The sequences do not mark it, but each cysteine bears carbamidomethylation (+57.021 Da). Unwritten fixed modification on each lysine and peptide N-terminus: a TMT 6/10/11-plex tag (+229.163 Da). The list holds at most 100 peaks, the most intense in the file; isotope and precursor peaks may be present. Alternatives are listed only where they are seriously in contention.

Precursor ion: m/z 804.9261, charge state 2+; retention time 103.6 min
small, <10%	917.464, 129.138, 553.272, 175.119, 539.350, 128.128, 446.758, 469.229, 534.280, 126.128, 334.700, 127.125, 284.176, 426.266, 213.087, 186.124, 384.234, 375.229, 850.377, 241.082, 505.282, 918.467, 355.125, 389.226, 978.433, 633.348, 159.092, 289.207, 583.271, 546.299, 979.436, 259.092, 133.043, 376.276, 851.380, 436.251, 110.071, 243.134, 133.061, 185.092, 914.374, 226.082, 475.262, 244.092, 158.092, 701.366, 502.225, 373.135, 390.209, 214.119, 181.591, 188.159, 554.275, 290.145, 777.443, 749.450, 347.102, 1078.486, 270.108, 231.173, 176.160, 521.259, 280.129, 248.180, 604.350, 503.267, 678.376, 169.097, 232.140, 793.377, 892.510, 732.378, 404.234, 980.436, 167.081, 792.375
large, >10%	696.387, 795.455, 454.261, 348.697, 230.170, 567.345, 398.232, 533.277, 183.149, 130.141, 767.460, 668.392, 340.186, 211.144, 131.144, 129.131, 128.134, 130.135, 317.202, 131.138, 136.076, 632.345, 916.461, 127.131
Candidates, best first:
* SHLEVPLEENVN (0.99)
Mods: only the fixed ones
Calculated mass: 1607.8358 Da
Precursor mass error: +1.2 ppm
Intensity explained: 58%
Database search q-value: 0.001
Source protein: Coiled-coil domain containing 124 (CCDC124, A0A4X1UC85)
Location: 122-133
Species: Sus scrofa
Residues the ladder does not order: L7-E9, N10-V11
Peak labels:
696.387	b4
795.455	b5
454.261	b2
230.170	whole tag
567.345	b3
130.141	reporter
767.460	a5
668.392	a4
340.186	internal-PLE
131.144	reporter
129.131	reporter
128.134	reporter
130.135	reporter
317.202	b1
131.138	reporter
632.345	b9++
127.131	reporter
129.138	reporter
539.350	a3
128.128	reporter
446.758	b6++
469.229	internal-PLEE
126.128	reporter
127.125	reporter
426.266	a2
355.125	internal-EEN-H2O
289.207	a1
583.271	internal-PLEEN
436.251	b2-H2O
110.071	immonium H
133.061	y1
373.135	internal-EEN
214.119	y2-H2O
777.443	b5-H2O
231.173	whole tag isotope
678.376	b4-H2O
892.510	b6

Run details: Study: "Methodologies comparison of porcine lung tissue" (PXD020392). The sample is from Sus scrofa domesticus. The sample: material: lung tissue; tmt mix: control and hydrogen sulfide inhalation lung samples; fraction: fraction 4. Proteins were proteolysed with trypsin. Spectra were recorded on Orbitrap Fusion Lumos using HCD fragmentation.